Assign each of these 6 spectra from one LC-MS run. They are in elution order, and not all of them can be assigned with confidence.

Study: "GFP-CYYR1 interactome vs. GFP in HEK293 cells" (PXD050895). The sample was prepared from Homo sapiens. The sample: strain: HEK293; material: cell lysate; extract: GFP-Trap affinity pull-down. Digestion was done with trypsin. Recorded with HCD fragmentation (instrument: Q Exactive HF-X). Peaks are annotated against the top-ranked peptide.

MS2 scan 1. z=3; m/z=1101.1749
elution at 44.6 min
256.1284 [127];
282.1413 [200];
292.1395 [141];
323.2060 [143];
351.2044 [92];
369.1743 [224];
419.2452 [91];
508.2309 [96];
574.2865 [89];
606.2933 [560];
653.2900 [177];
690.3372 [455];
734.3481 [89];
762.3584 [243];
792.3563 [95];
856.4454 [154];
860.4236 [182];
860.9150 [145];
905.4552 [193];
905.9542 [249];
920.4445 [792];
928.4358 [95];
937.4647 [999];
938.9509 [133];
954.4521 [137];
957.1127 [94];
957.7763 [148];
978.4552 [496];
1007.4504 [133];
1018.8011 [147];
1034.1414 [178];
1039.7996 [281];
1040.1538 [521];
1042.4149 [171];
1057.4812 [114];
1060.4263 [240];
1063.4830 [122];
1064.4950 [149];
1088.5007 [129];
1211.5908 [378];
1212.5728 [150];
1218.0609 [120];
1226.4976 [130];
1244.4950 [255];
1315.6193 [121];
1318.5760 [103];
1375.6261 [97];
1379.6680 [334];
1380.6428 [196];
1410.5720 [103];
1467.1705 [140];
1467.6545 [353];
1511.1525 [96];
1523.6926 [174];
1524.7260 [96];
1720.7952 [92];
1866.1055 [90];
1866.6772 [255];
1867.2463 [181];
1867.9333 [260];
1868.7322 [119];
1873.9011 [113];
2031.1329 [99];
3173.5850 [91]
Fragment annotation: {"937.4647": "y20++", "920.4445": "y9", "606.2933": "y12++", "690.3372": "y14++", "1211.5908": "y12", "1379.6680": "y14", "905.9542": "y20-CH4SO++ iso1", "762.3584": "y16++", "369.1743": "b4", "282.1413": "b3", "905.4552": "y20-CH4SO++", "860.4236": "y18++", "653.2900": "y6", "856.4454": "y9-CH4SO", "292.1395": "int. PGH", "1467.1705": "y35++", "256.1284": "int. APS", "1063.4830": "y38+++", "1873.9011": "y20", "1410.5720": "b19-H2O", "734.3481": "y7-H2O"}
Peptide call: [+42.0106]-AAPSPSGGGGSGGGSGSGTPGPVGSPAPGHPAVSSM[+15.9949]QGK 0.60 or other 0.40
Measured neutral mass: 3300.503 Da

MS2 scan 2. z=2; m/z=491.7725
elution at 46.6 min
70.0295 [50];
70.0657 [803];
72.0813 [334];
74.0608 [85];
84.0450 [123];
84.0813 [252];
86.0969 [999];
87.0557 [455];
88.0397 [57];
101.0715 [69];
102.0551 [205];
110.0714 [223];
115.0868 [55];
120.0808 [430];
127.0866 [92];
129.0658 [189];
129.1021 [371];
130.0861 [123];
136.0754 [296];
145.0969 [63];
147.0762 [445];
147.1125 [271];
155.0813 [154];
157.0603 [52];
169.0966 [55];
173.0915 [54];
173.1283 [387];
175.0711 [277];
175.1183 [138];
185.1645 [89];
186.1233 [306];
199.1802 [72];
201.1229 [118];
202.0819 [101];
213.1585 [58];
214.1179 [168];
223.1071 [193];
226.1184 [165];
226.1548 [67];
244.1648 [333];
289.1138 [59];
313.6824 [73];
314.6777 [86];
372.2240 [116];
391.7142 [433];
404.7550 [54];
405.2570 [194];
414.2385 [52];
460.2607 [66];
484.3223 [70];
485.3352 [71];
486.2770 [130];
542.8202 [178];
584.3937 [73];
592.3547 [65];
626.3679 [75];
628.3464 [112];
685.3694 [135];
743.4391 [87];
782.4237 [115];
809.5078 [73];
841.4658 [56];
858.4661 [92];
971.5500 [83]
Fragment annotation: {"86.0969": "imm L/I", "70.0657": "imm P", "391.7142": "y8++", "173.1283": "a2", "129.1021": "y1-H2O", "147.1125": "y1", "84.0813": "imm K-NH3", "226.1184": "int. GPA", "685.3694": "y7", "130.0861": "y1-NH3", "201.1229": "b2", "782.4237": "y8", "628.3464": "y6", "314.6777": "y6++", "460.2607": "y4"}
Peptide call: SLPGPAPCLK 0.99
Theoretical neutral mass: 981.5317 Da
Precursor mass error: -1.3 ppm
Measured neutral mass: 981.530 Da
Likely also present: SSNVLLDERLTPK, charge 3, m/z 491.28; its peaks: b2 175.0711, y2 244.1648, b3 289.1138, y6 743.4391, y7 858.4661, y8 971.5500

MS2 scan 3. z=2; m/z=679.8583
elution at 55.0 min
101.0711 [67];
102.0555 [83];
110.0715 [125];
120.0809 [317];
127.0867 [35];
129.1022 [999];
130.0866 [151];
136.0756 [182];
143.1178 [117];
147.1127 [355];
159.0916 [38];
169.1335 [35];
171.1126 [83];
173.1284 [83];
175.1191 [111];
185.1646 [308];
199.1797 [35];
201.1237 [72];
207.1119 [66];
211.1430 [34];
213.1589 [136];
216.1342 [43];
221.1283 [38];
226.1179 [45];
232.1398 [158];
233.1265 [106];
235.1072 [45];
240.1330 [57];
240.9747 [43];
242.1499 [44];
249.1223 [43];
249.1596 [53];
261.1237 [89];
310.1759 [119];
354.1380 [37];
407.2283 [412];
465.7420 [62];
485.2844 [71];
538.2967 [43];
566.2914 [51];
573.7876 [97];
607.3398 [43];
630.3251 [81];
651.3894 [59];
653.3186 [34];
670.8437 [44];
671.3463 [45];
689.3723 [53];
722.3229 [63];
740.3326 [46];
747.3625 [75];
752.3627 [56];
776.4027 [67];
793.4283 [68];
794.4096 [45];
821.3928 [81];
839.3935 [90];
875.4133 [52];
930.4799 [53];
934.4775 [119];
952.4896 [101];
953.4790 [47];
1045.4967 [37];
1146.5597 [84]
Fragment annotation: {"129.1022": "y1-H2O", "407.2283": "y3", "147.1127": "y1", "185.1646": "a2", "136.0756": "imm Y", "130.0866": "y1-NH3", "213.1589": "b2", "110.0715": "imm H", "310.1759": "y2", "934.4775": "b8-H2O", "233.1265": "int. PY-CO", "952.4896": "b8", "573.7876": "y9++", "839.3935": "b7", "261.1237": "int. PY", "1146.5597": "y9", "173.1284": "int. SI-CO", "821.3928": "b7-H2O", "630.3251": "y10++", "201.1237": "int. SI", "793.4283": "y6", "776.4027": "y6-NH3", "465.7420": "y7++", "752.3627": "b6", "930.4799": "y7", "566.2914": "b5", "671.3463": "precursor-NH3++", "670.8437": "precursor-H2O++", "538.2967": "a5", "607.3398": "y5", "159.0916": "imm W", "354.1380": "int. TDH", "1045.4967": "y8", "211.1430": "int. IP"}
Peptide call: VLTDHWSIPYK 0.99
Theoretical neutral mass: 1357.7030 Da
Precursor mass error: -0.7 ppm
Measured neutral mass: 1357.702 Da

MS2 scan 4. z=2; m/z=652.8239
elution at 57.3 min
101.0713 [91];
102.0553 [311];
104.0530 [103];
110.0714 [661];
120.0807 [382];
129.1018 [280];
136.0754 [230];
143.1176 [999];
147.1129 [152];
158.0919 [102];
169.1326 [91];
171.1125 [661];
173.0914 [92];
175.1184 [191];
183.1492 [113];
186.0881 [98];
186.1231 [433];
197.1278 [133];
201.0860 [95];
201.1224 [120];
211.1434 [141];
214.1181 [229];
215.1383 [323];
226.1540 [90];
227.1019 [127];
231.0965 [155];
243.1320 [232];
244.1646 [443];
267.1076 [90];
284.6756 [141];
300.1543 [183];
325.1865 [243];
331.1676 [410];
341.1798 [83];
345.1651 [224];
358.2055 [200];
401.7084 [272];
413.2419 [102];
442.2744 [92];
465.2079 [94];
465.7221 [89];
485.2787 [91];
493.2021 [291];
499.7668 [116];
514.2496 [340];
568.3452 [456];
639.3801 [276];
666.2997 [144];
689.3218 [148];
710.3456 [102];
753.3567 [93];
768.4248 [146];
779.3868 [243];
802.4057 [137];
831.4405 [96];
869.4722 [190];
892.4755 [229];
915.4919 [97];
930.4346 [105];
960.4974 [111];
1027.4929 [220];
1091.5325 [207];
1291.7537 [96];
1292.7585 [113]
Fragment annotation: {"186.1231": "a2", "120.0807": "imm F", "102.0553": "imm E", "214.1181": "b2", "345.1651": "b3", "1091.5325": "y9", "175.1184": "y1", "960.4974": "y8", "104.0530": "imm M", "158.0919": "y1-NH3", "831.4405": "y7", "442.2744": "y4", "101.0713": "imm Q"}
Peptide call: NVMEQFNPGLR 0.99
Theoretical neutral mass: 1303.6343 Da
Precursor mass error: -0.8 ppm
Measured neutral mass: 1303.633 Da
Likely also present: VAPEEHPVLLTEAPLNPK, charge 3, m/z 652.03; its peaks: y1 147.1129, b2 171.1125, y2 244.1646, y3 358.2055, y5 568.3452, y6 639.3801, y7 768.4248, y8 869.4722, y12 1291.7537

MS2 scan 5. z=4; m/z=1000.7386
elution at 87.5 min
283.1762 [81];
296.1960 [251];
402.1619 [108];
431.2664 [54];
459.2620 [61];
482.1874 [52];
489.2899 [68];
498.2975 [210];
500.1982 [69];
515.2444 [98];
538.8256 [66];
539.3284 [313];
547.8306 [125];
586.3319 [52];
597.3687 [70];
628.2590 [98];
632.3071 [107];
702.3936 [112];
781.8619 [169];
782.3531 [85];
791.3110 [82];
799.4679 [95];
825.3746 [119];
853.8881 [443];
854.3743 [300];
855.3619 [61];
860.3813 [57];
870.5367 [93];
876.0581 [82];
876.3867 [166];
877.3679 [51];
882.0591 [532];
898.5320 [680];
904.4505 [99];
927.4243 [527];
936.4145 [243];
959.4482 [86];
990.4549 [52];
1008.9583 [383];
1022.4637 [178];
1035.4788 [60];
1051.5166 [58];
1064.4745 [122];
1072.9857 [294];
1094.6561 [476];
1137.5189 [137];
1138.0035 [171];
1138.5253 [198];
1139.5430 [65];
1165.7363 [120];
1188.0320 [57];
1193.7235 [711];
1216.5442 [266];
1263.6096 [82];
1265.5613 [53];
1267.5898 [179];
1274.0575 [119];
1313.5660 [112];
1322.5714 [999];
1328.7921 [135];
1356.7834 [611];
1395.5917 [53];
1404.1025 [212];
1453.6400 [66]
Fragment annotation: {"1322.5714": "y24++", "1193.7235": "b11", "898.5320": "b8", "1356.7834": "b12", "882.0591": "y24+++", "927.4243": "y17++", "1094.6561": "b10", "853.8881": "y16++", "1008.9583": "y18++", "1072.9857": "y19++", "1216.5442": "y22++", "296.1960": "b3-H2O", "936.4145": "y25+++", "1404.1025": "y25++", "498.2975": "b9++", "781.8619": "y14++", "1137.5189": "y20++", "1328.7921": "a12", "547.8306": "b10++", "1064.4745": "y19-NH3++", "1165.7363": "a11", "1274.0575": "y23++", "825.3746": "y15++", "1313.5660": "y24-H2O++", "632.3071": "y11++", "628.2590": "int. PDGTEQ", "799.4679": "b7", "870.5367": "a8", "1263.6096": "y11", "597.3687": "b11++", "500.1982": "int. PDGTE", "489.2899": "b9-H2O++", "1453.6400": "y26++", "538.8256": "b10-H2O++", "459.2620": "int. PVVY", "1188.0320": "y21++", "1395.5917": "y25-NH3++"}
Peptide call: SLLDRLTVPVVYPDGTEQYFGSPSDMASTAENIRDR 0.90
Theoretical neutral mass: 3998.9320 Da
Precursor mass error: -1.7 ppm
Measured neutral mass: 3998.925 Da

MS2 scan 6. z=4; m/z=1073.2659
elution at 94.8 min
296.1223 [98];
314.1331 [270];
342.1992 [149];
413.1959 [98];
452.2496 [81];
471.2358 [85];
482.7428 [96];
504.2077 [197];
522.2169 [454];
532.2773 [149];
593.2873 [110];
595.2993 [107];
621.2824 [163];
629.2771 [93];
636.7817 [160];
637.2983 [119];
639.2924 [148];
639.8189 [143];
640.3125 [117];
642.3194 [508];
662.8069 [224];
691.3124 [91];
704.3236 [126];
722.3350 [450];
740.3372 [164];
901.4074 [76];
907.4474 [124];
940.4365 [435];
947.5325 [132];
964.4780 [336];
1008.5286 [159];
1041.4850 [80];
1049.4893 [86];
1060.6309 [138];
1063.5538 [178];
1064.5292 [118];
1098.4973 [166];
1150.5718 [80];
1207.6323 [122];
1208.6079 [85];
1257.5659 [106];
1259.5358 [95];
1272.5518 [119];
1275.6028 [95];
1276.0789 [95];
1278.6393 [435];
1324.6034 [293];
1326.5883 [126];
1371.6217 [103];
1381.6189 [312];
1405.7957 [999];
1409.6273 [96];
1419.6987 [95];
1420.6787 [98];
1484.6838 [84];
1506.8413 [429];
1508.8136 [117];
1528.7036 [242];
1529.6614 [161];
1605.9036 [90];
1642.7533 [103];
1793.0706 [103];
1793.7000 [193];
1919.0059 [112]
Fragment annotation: {"642.3194": "b5", "722.3350": "b6-NH3", "940.4365": "y8", "1278.6393": "b13", "964.4780": "b9", "1381.6189": "y13", "1324.6034": "y12", "314.1331": "int. PSE", "1528.7036": "y14", "662.8069": "y12++", "1063.5538": "b10", "1098.4973": "y10", "532.2773": "b10++", "639.8189": "b13++", "907.4474": "b8", "595.2993": "b12-H2O++", "413.1959": "y7-H2O++", "296.1223": "int. PSE-H2O", "482.7428": "b9++", "1275.6028": "b24++", "691.3124": "y13++", "471.2358": "int. VWNA", "452.2496": "y4", "1041.4850": "y9", "1150.5718": "b11"}
Peptide call: RLQEDPPAGVSGAPSENNIM[+15.9949]VWNAVIFGPEGTPFEDGTFK 0.90
Theoretical neutral mass: 4289.0375 Da
Precursor mass error: -0.7 ppm
Measured neutral mass: 4289.034 Da
Likely also present: EPPTDVTPTFLTTGVLSTLR, charge 2, m/z 1073.07; its peaks: b6 639.2924, b7 740.3372, y10 1060.6309, y13 1405.7957, y14 1506.8413, y15 1605.9036